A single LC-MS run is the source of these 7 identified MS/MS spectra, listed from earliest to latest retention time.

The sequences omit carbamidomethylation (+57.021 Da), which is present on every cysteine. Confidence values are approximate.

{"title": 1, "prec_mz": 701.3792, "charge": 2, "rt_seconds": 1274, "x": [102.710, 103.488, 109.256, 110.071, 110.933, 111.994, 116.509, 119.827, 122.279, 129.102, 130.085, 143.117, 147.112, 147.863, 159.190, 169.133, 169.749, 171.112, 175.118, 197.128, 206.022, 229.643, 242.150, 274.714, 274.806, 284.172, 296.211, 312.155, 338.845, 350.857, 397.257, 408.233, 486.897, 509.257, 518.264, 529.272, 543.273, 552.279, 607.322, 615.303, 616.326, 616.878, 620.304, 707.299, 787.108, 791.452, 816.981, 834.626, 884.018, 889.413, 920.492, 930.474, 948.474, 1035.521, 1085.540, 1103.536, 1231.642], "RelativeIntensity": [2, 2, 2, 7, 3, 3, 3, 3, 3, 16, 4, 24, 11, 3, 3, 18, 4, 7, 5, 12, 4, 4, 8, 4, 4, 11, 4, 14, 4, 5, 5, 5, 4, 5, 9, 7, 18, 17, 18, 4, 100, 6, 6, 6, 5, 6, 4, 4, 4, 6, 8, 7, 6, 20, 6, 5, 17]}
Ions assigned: [(147.112, "y1+ +K"), (284.172, "y2+ +H"), (397.257, "y3+ +L"), (791.452, "y6+ +HEK"), (920.492, "y7+ +E"), (1035.521, "y8+ +D"), (518.264, "y8++"), (1231.642, "y10+ +PV"), (616.326, "y10++"), (171.112, "b2+ +GI"), (129.102, "y1-H2O+"), (130.085, "y1-NH3+"), (509.257, "y8-H2O++"), (607.322, "y10-H2O++"), (143.117, "a2+"), (169.133, "internal PV-CO"), (197.128, "internal PV"), (312.155, "internal PVD"), (707.299, "internal PVDEHE"), (110.071, "imm(H)")]
Peptide candidates:
1. GIPVDEHEKLHK (firm)

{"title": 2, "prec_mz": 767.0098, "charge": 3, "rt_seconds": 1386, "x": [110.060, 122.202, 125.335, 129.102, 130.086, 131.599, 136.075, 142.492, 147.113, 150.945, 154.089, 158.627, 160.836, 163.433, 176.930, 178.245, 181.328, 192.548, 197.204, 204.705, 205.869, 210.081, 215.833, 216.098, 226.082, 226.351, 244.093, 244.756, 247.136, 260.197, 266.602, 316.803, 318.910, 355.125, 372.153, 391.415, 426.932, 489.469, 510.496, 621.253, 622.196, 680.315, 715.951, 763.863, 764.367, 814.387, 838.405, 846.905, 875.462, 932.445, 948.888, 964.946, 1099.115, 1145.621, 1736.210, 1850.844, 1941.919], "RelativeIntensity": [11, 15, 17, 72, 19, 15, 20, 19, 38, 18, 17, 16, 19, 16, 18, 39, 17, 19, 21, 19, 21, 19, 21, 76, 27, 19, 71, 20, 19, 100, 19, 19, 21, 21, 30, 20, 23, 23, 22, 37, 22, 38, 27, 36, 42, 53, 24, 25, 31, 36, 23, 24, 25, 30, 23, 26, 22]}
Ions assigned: [(147.113, "y1+ +K"), (260.197, "y2+ +L"), (1145.621, "y10+"), (763.863, "y13++ +SM(ox)M(ox)"), (814.387, "y14++ +T"), (244.093, "b2+ +NE"), (372.153, "b3+ +Q"), (129.102, "y1-H2O+"), (130.086, "y1-NH3+"), (226.082, "b2-H2O+"), (355.125, "b3-NH3+"), (216.098, "a2+"), (764.367, "y13++ isotope")]
Peptide candidates:
1. NEQGNETSM(ox)M(ox)SALEKNQDLK (good)

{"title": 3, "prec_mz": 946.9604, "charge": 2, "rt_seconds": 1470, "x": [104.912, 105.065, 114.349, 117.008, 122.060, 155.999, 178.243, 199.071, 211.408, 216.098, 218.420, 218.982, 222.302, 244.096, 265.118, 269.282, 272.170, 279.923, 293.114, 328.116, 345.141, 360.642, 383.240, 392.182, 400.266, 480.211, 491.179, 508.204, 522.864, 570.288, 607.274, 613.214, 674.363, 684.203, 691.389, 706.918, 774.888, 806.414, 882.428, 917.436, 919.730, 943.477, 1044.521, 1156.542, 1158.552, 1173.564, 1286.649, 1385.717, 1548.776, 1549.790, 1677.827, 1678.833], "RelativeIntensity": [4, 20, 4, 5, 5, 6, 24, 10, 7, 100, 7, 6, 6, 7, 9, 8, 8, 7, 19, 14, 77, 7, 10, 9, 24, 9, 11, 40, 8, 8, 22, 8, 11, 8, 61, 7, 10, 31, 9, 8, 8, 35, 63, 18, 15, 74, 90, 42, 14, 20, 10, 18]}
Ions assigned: [(400.266, "y3+ +PRK"), (691.389, "y5+ +QY"), (806.414, "y6+ +D"), (943.477, "y7+ +H"), (1044.521, "y8+ +T"), (1173.564, "y9+ +E"), (1286.649, "y10+ +I"), (1385.717, "y11+ +V"), (1548.776, "y12+ +Y"), (774.888, "y12++"), (1677.827, "y13+ +E"), (216.098, "b2+ +SQ"), (345.141, "b3+ +E"), (508.204, "b4+ +Y"), (607.274, "b5+ +V"), (383.240, "y3-NH3+"), (674.363, "y5-NH3+"), (1156.542, "y9-NH3+"), (199.071, "b2-NH3+"), (328.116, "b3-NH3+"), (491.179, "b4-NH3+"), (480.211, "a4+"), (265.118, "internal EY-CO"), (293.114, "internal EY"), (392.182, "internal EYV"), (1549.790, "y12+ isotope"), (1678.833, "y13+ isotope")]
Peptide candidates:
1. SQEYVIETHDQYPRK (firm)

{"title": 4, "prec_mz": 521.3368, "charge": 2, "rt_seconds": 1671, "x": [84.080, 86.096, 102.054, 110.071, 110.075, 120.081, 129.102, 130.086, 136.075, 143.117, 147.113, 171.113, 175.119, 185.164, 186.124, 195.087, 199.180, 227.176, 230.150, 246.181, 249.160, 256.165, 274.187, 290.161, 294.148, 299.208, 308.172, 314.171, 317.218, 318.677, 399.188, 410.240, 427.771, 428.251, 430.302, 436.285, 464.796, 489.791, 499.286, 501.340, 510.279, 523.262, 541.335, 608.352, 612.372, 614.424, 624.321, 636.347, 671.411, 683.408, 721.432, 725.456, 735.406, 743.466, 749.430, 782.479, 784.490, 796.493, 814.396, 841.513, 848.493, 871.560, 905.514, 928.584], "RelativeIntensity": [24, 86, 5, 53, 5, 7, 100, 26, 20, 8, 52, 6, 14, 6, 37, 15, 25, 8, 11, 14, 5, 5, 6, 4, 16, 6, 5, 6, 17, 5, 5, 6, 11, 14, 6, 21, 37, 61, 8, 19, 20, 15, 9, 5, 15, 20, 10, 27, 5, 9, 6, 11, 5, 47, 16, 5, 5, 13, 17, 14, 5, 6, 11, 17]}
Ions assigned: [(147.113, "y1+ +K"), (246.181, "y2+ +V"), (317.218, "y3+ +A"), (430.302, "y4+ +I"), (501.340, "y5+ +A"), (614.424, "y6+ +I"), (743.466, "y7+ +E"), (871.560, "y8+ +K"), (436.285, "y8++"), (928.584, "y9+ +G"), (464.796, "y9++"), (171.113, "b2+ +LG"), (299.208, "b3+ +K"), (428.251, "b4+ +E"), (541.335, "b5+ +I"), (612.372, "b6+ +A"), (725.456, "b7+ +I"), (796.493, "b8+ +A"), (129.102, "y1-H2O+"), (130.086, "y1-NH3+"), (427.771, "y8-NH3++"), (410.240, "b4-H2O+"), (143.117, "a2+"), (186.124, "internal GK"), (256.165, "internal AIA"), (314.171, "internal EIA"), (84.080, "imm(K-NH3)"), (86.096, "imm(L/I)"), (102.054, "imm(E)")]
Peptide candidates:
1. LGKEIAIAVK (firm)
Likely interfering peptide: HGITNLLM(ox)K, charge 2, m/z 521.79; its peaks: b2+ 195.087, y2+ 294.148, b3+ 308.172, b5+ 523.262, b6+ 636.347, y6+ 735.406, b7+ 749.430, y7+ 848.493, y8+ 905.514

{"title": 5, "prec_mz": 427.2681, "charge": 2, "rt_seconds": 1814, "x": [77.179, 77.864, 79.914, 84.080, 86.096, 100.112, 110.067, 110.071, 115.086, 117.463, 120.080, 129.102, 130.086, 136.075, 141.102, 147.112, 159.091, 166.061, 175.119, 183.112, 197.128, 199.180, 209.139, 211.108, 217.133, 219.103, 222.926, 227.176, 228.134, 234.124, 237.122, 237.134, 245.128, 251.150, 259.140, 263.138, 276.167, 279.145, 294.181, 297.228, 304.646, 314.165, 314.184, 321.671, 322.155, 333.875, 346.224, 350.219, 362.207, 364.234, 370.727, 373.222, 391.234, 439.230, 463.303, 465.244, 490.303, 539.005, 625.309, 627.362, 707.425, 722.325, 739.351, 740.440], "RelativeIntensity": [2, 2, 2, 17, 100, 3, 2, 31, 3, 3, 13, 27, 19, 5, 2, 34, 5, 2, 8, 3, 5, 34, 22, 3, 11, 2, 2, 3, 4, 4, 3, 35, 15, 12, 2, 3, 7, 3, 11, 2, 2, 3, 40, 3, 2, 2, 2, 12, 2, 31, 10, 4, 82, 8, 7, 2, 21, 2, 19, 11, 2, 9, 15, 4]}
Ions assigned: [(147.112, "y1+ +K"), (294.181, "y2+ +F"), (391.234, "y3+ +P"), (490.303, "y4+ +V"), (627.362, "y5+ +H"), (314.184, "y5++"), (740.440, "y6+ +L"), (370.727, "y6++"), (227.176, "b2+ +LL"), (364.234, "b3+ +H"), (463.303, "b4+ +V"), (707.425, "b6+ +PF"), (129.102, "y1-H2O+"), (130.086, "y1-NH3+"), (373.222, "y3-H2O+"), (346.224, "b3-H2O+"), (199.180, "a2+"), (197.128, "internal VP"), (209.139, "internal HV-CO"), (217.133, "internal PF-CO"), (237.134, "internal HV"), (245.128, "internal PF"), (251.150, "internal LH"), (350.219, "internal LHV"), (84.080, "imm(K-NH3)"), (86.096, "imm(L/I)"), (110.071, "imm(H)"), (120.080, "imm(F)")]
Peptide candidates:
1. LLHVPFK (firm)

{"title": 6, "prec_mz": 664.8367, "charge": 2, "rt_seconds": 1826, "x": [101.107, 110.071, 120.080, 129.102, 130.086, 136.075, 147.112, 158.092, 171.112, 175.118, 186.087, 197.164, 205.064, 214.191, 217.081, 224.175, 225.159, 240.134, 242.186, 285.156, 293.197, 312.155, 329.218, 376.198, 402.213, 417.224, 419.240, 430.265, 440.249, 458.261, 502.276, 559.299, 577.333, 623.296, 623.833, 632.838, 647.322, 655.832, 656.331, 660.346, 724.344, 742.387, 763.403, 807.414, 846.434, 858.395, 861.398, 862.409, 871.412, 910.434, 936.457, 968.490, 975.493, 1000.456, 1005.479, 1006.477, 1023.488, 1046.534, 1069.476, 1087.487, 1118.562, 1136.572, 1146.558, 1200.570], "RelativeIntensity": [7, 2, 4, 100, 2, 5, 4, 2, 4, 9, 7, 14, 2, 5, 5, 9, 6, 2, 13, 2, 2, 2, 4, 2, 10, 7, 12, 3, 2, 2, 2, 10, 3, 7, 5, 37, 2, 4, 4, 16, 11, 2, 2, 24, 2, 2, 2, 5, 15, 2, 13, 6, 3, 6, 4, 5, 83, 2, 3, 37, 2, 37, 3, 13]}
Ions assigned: [(175.118, "y1+ +R"), (419.240, "y3+ +PF"), (623.296, "y5+ +GM(ox)"), (312.155, "y5++"), (724.344, "y6+ +T"), (871.412, "y7+ +F"), (1000.456, "y8+ +E"), (1087.487, "y9+ +S"), (1200.570, "y10+ +L"), (242.186, "b2+ +KL"), (329.218, "b3+ +S"), (458.261, "b4+ +E"), (763.403, "b7+ +FTG"), (910.434, "b8+ +M(ox)"), (158.092, "y1-NH3+"), (402.213, "y3-NH3+"), (502.276, "y4-CH4SO+"), (559.299, "y5-CH4SO+"), (660.346, "y6-CH4SO+"), (807.414, "y7-CH4SO+"), (936.457, "y8-CH4SO+"), (1023.488, "y9-CH4SO+"), (1069.476, "y9-H2O+"), (1136.572, "y10-CH4SO+"), (224.175, "b2-H2O+"), (225.159, "b2-NH3+"), (440.249, "b4-H2O+"), (846.434, "b8-CH4SO+"), (101.107, "a1+"), (214.191, "a2+"), (430.265, "a4+"), (632.838, "precursor-CH4SO++"), (655.832, "precursor-H2O++"), (120.080, "imm(F)"), (656.331, "precursor-H2O++ isotope")]
Peptide candidates:
1. KLSEFTGM(ox)PFR (firm)

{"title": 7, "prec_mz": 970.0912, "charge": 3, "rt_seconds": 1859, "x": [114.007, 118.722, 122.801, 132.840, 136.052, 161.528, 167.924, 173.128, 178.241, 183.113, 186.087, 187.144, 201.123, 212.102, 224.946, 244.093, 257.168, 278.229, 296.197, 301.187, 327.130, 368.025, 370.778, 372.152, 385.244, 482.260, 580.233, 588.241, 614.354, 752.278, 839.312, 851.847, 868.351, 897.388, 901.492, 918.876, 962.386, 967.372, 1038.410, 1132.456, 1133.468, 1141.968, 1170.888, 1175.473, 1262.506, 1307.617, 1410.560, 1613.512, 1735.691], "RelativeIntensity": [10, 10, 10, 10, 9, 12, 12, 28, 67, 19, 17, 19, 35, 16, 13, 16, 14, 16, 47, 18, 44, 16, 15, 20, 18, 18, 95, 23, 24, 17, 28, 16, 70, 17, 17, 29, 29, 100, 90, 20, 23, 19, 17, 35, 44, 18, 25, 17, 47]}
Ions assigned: [(580.233, "y5+"), (752.278, "y7+ +GD"), (839.312, "y8+ +S"), (967.372, "y10+ +GA"), (1038.410, "y11+ +A"), (1175.473, "y12+ +H"), (588.241, "y12++"), (1262.506, "y13+ +S"), (1735.691, "y17+"), (868.351, "y17++"), (201.123, "b2+ +VT"), (385.244, "b4+ +IA"), (1132.456, "y22-NH3++"), (183.113, "b2-H2O+"), (296.197, "b3-H2O+"), (482.260, "b5-NH3+"), (173.128, "a2+"), (186.087, "internal AN"), (212.102, "internal PN"), (244.093, "internal NE"), (327.130, "internal PND"), (372.152, "internal NEQ")]
Peptide candidates:
1. VTIANEQMQSAPNDFSHAGASGDCGMGR (good)

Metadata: Sample organism: Prevotella intermedia ATCC 25611 = DSM 20706. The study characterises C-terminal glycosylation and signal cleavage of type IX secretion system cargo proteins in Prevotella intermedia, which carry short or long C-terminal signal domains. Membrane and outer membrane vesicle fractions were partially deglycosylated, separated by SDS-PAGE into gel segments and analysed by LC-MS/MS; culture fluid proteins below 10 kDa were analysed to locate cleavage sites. Sample details: strain: ATCC 25611; medium: brain-heart infusion and tryptic soy broth with hemin, vitamin K and cysteine; time: 24 h growth. The protease used was trypsin. The instrument in this experiment was Orbitrap Fusion Lumos.